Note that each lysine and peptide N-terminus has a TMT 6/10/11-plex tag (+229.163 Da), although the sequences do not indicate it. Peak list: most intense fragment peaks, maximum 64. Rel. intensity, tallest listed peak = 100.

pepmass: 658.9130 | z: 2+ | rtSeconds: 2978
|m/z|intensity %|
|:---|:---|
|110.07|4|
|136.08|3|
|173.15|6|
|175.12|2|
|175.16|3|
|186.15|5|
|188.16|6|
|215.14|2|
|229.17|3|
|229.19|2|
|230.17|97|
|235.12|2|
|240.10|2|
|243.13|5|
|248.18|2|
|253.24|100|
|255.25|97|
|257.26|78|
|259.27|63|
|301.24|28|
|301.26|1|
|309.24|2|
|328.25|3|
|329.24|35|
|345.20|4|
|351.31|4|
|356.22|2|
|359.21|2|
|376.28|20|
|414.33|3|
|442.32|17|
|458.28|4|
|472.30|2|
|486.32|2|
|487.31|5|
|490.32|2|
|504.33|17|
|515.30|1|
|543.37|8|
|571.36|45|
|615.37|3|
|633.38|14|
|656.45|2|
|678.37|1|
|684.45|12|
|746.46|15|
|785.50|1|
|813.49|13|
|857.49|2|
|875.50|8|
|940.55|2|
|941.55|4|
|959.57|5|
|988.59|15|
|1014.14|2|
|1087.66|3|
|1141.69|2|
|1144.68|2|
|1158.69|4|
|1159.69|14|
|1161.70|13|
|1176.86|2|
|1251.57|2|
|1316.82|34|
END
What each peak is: y1+ at 376.28, y2+ at 504.33, y3+ at 633.38, y4+ at 746.46, y5+ at 875.50, y6+ at 988.59, b1+ at 329.24, b2+ at 442.32, b3+ at 571.36, b4+ at 684.45, b5+ at 813.49, b6+ at 941.55, y2-H2O+ at 486.32, y2-NH3+ at 487.31, y3-H2O+ at 615.37, y5-H2O+ at 857.49, a1+ at 301.24, a2+ at 414.33, a3+ at 543.37, a4+ at 656.45, a5+ at 785.50, precursor+ at 1316.82, int(LEI) at 356.22, tag ion at 230.17
Hits:
1) VLEIEQK (0.99)
Mods: only the fixed ones; Monoisotopic mass: 1315.8117 Da; Share of listed intensity explained: 47%; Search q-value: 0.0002; Residues the ladder does not order: none

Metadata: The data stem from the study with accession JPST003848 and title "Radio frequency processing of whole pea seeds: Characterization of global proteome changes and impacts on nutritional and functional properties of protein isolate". Species sampled: Lathyrus oleraceus subsp. oleraceus. Conditions of this sample: material: seed protein isolate. Proteins were cut into peptides with trypsin. MS instrument: Q Exactive.